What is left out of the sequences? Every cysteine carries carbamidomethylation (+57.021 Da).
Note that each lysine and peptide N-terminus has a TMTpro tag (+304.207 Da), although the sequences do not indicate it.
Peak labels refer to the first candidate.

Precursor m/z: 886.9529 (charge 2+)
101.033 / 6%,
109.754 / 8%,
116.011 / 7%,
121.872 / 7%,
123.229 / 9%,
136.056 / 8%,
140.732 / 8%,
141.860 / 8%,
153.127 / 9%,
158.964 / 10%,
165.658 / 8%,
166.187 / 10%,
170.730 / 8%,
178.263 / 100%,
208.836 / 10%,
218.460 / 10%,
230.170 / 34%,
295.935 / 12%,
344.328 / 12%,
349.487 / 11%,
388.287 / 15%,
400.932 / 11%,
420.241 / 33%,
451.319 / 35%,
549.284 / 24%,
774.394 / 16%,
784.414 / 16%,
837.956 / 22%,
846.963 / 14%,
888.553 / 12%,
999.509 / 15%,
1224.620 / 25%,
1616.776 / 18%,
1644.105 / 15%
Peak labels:
* 999.509 = y10
* 1224.620 = y12 +PQ
* 420.241 = b1 +N(+0.98)
* 549.284 = b2 +E
* 774.394 = b4 +PQ
Best match: N(+0.98)EPQNPGANSARGR, 60%

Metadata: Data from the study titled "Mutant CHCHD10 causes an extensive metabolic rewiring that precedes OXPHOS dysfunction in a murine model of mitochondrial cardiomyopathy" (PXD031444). Species of origin: Mus musculus. Digested with trypsin. Recorded with HCD fragmentation (instrument: Orbitrap Fusion Lumos).